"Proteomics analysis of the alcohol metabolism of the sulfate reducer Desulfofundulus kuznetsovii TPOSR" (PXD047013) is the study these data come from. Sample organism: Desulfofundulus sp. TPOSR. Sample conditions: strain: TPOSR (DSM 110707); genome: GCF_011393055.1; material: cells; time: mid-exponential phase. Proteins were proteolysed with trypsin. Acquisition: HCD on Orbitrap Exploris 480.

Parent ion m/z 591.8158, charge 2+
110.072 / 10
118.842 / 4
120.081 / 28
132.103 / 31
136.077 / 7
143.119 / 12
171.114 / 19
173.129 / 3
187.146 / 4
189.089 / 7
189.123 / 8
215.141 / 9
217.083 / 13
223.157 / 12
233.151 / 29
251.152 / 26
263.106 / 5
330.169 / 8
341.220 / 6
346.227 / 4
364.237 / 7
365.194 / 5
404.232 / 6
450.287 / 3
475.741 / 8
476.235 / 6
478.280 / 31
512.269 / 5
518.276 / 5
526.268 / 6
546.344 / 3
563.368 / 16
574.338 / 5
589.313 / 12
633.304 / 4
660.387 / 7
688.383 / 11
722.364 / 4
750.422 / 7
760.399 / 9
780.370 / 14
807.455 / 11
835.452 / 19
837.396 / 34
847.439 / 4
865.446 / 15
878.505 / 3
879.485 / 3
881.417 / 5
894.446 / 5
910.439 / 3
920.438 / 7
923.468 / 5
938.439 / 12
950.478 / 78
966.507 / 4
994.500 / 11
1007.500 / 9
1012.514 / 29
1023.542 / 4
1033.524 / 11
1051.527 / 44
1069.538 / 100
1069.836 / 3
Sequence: LGFDRVFDTL (possible, 50%) or IGFDRVFDTL (possible, 50%)
I/L variants: identical fragment masses.
What each peak is (top candidate):
110.072 / 10 [?]
118.842 / 4 [?]
120.081 / 28 [immonium F]
132.103 / 31 [y1]
136.077 / 7 [?]
143.119 / 12 [a2]
171.114 / 19 [b2]
173.129 / 3 [?]
187.146 / 4 [?]
189.089 / 7 [internal DT-28]
189.123 / 8 [?]
215.141 / 9 [y2-18]
217.083 / 13 [internal DT]
223.157 / 12 [?]
233.151 / 29 [y2]
251.152 / 26 [?]
263.106 / 5 [internal FD]
330.169 / 8 [y3-18]
341.220 / 6 [?]
346.227 / 4 [?]
364.237 / 7 [?]
365.194 / 5 [?]
404.232 / 6 [?]
450.287 / 3 [?]
475.741 / 8 [b8(2+)]
476.235 / 6 [?]
478.280 / 31 [?]
512.269 / 5 [?]
518.276 / 5 [internal FDRV]
526.268 / 6 [b9(2+)]
546.344 / 3 [?]
563.368 / 16 [?]
574.338 / 5 [?]
589.313 / 12 [b5]
633.304 / 4 [?]
660.387 / 7 [a6]
688.383 / 11 [b6]
722.364 / 4 [?]
750.422 / 7 [y6]
760.399 / 9 [?]
780.370 / 14 [?]
807.455 / 11 [a7]
835.452 / 19 [b7]
837.396 / 34 [?]
847.439 / 4 [y7-18]
865.446 / 15 [y7]
878.505 / 3 [?]
879.485 / 3 [?]
881.417 / 5 [?]
894.446 / 5 [?]
910.439 / 3 [?]
920.438 / 7 [?]
923.468 / 5 [?]
938.439 / 12 [?]
950.478 / 78 [b8]
966.507 / 4 [?]
994.500 / 11 [y8-18]
1007.500 / 9 [?]
1012.514 / 29 [y8]
1023.542 / 4 [?]
1033.524 / 11 [b9-18]
1051.527 / 44 [b9]
1069.538 / 100 [y9]
1069.836 / 3 [?]